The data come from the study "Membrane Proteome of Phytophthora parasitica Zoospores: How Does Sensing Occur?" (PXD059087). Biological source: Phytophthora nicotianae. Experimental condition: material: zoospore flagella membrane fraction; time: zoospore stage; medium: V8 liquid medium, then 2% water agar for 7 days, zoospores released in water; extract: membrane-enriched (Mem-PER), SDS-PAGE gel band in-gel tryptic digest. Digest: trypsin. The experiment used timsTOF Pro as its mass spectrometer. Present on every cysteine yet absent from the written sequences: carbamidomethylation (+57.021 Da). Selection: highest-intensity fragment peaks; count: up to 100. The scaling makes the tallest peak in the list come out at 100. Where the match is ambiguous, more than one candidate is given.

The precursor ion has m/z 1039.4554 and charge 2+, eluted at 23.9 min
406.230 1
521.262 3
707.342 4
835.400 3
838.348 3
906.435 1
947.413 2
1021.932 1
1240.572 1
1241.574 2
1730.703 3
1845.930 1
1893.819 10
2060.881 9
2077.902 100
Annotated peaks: 406.230 is y(4), 521.262 is y(5) +D, 707.342 is y(6) +W, 835.400 is y(7) +Q, 906.435 is y(8) +A, 1240.572 is y(11) +GNY, 1730.703 is y(15), 947.413 is y(16)^2+ +Y, 838.348 is b(7), 2077.902 is p
Interpretation: AIYSCNEGNYAQWDSATK - 90%
Monoisotopic mass: 2076.8847 Da
Share of listed intensity explained: 84%
Backbone bonds with an ion: 8 of 17
Order taken from the database: A1-I2, S4-E7, G8-Y10, S15-K18